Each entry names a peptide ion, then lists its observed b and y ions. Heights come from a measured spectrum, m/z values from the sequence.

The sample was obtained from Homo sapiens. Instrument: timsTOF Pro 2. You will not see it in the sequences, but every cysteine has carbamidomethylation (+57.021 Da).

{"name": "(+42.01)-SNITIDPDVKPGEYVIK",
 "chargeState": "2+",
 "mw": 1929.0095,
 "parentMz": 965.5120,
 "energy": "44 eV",
 "moz": [244.09, 260.20, 357.18, 359.27, 458.22, 522.33, 571.31, 708.39, 805.45, 933.54, 1032.61, 1244.69, 1359.72, 1408.70, 1472.80],
 "intensity": [20, 100, 59, 54, 80, 61, 16, 48, 62, 44, 29, 22, 24, 45, 32],
 "ion": ["b2", "y2", "b3", "y3", "b4", "y4", "b5", "y6", "y7", "y8", "y9", "y11", "y12", "b13", "y13"]}

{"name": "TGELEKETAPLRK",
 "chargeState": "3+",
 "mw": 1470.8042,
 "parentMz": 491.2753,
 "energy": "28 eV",
 "moz": [394.20, 416.30, 471.79, 513.35, 584.39, 592.85, 685.44, 685.89, 814.48, 888.43, 942.57, 959.47, 1184.70],
 "intensity": [34, 26, 80, 62, 14, 58, 14, 32, 100, 12, 15, 41, 12],
 "ion": ["b7(2+)", "y3", "y8(2+)", "y4", "y5", "y10(2+)", "y6", "y12(2+)", "y7", "b8", "y8", "b9", "y10"]}

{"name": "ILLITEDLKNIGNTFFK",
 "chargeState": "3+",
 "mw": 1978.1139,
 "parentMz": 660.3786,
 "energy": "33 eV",
 "moz": [294.18, 441.25, 542.30, 656.34, 763.90, 820.44, 826.45, 876.98, 1296.69, 1425.74],
 "intensity": [41, 76, 34, 100, 25, 92, 80, 64, 32, 12],
 "ion": ["y2", "y3", "y4", "y5", "y13(2+)", "y14(2+)", "y7", "y15(2+)", "y11", "y12"]}

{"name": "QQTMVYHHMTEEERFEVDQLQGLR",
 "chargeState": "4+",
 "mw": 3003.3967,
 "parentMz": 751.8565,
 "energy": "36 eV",
 "moz": [358.17, 464.76, 473.28, 489.21, 586.37, 714.43, 745.39, 758.32, 924.96, 928.52, 990.48, 1059.01, 1258.60],
 "intensity": [80, 59, 10, 62, 10, 47, 52, 100, 10, 14, 13, 25, 22],
 "ion": ["b3", "y8(2+)", "y4", "b4", "y5", "y6", "y12(2+)", "b12(2+)", "y15(2+)", "y8", "y16(2+)", "y17(2+)", "y20(2+)"]}

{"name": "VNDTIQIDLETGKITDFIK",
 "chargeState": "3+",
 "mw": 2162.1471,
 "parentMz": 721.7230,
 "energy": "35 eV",
 "moz": [214.12, 260.20, 329.15, 407.27, 430.19, 511.80, 522.29, 543.28, 623.34, 632.86, 671.34, 690.37, 736.42, 746.92, 810.95, 867.49, 918.01, 921.54, 975.53, 1022.59, 1032.55, 1151.63, 1264.71, 1299.64, 1379.74, 1492.83, 1620.88],
 "intensity": [45, 9, 22, 37, 48, 36, 35, 41, 55, 59, 45, 25, 18, 17, 100, 50, 19, 20, 60, 52, 19, 25, 8, 43, 41, 22, 11],
 "ion": ["b2", "y2", "b3", "y3", "b4", "y9(2+)", "y4", "b5", "y5", "y11(2+)", "b6", "y12(2+)", "y6", "y13(2+)", "y14(2+)", "y15(2+)", "y16(2+)", "y8", "y17(2+)", "y9", "y18(2+)", "y10", "y11", "b12", "y12", "y13", "y14"]}

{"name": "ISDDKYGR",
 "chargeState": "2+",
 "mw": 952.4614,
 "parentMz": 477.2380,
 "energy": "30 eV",
 "moz": [395.20, 431.18, 523.30, 638.33, 753.35, 840.38],
 "intensity": [72, 25, 27, 100, 36, 72],
 "ion": ["y3", "b4", "y4", "y5", "y6", "y7"]}

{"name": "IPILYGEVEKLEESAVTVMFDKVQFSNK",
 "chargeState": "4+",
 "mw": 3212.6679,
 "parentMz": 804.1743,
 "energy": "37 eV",
 "moz": [211.14, 261.16, 324.23, 348.19, 425.74, 437.31, 483.26, 495.26, 556.79, 600.38, 622.31, 623.31, 671.84, 692.89, 722.37, 722.38, 757.41, 771.90, 786.44, 836.45, 850.48, 850.94, 885.51, 915.46, 965.51, 979.98, 1014.55, 1036.52, 1100.57, 1112.57, 1142.65, 1165.09, 1182.61, 1243.61, 1246.65, 1342.68, 1443.73],
 "intensity": [23, 56, 65, 20, 23, 58, 100, 71, 34, 42, 44, 19, 43, 19, 94, 83, 35, 30, 53, 42, 12, 56, 9, 86, 10, 51, 21, 33, 26, 22, 29, 45, 22, 27, 43, 34, 10],
 "ion": ["b2", "y2", "b3", "y3", "y7(2+)", "b4", "y8(2+)", "y4", "y9(2+)", "b5", "y10(2+)", "y5", "y11(2+)", "b12(2+)", "y12(2+)", "y6", "b13(2+)", "y13(2+)", "b7", "b15(2+)", "y7", "y15(2+)", "b8", "y16(2+)", "y8", "y17(2+)", "b9", "y18(2+)", "y19(2+)", "y9", "b10", "y20(2+)", "b21(2+)", "y10", "b22(2+)", "y11", "y12"]}

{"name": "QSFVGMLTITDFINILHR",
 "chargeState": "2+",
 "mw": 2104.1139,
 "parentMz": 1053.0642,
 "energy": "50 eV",
 "moz": [312.18, 363.17, 425.26, 462.23, 538.35, 650.30, 652.39, 763.38, 765.47, 912.54, 977.51, 1027.57, 1128.62, 1241.70, 1342.75, 1455.83, 1643.89],
 "intensity": [38, 66, 38, 76, 20, 87, 66, 28, 33, 100, 17, 49, 13, 86, 20, 17, 32],
 "ion": ["y2", "b3", "y3", "b4", "y4", "b6", "y5", "b7", "y6", "y7", "b9", "y8", "y9", "y10", "y11", "y12", "y14"]}

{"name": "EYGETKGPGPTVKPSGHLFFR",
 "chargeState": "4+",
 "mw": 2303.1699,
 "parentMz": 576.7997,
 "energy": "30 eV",
 "moz": [322.19, 432.23, 469.26, 480.76, 544.80, 580.22, 582.34, 594.34, 693.39, 719.40, 721.90, 770.43, 776.42, 798.94, 863.45, 960.51, 1088.60],
 "intensity": [59, 29, 47, 73, 67, 58, 100, 47, 58, 27, 62, 87, 92, 28, 15, 56, 13],
 "ion": ["y2", "y7(2+)", "y3", "y8(2+)", "y9(2+)", "b5", "y4", "y10(2+)", "y12(2+)", "y5", "y13(2+)", "y14(2+)", "y6", "y15(2+)", "y7", "y8", "y9"]}

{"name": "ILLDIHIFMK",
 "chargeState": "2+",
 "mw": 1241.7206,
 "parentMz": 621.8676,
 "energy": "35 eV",
 "moz": [455.29, 538.31, 788.45, 818.51, 903.48, 1016.56, 1129.64],
 "intensity": [100, 68, 24, 68, 59, 32, 24],
 "ion": ["b4", "y4", "y6", "b7", "y7", "y8", "y9"]}

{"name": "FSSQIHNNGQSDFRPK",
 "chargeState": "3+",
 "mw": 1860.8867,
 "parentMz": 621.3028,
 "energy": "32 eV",
 "moz": [450.20, 547.34, 581.78, 650.31, 662.36, 706.86, 749.39, 814.38, 814.40, 857.92, 858.40, 877.45, 928.43, 1048.52, 1299.62, 1412.70],
 "intensity": [32, 39, 42, 46, 55, 29, 11, 58, 49, 14, 100, 20, 20, 11, 24, 50],
 "ion": ["b4", "y4", "y10(2+)", "y11(2+)", "y5", "y12(2+)", "y6", "b7", "y14(2+)", "y15(2+)", "b15(2+)", "y7", "b8", "y9", "y11", "y12"]}

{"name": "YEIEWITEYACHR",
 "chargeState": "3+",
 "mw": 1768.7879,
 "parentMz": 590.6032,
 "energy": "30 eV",
 "moz": [293.11, 312.18, 406.20, 472.21, 525.25, 543.25, 618.28, 706.31, 834.40, 835.35, 936.40, 1049.48, 1235.56],
 "intensity": [43, 11, 31, 44, 100, 65, 57, 66, 26, 25, 61, 39, 57],
 "ion": ["b2", "y2", "b3", "y3", "y8(2+)", "y4", "y9(2+)", "y5", "b6", "y6", "y7", "y8", "y9"]}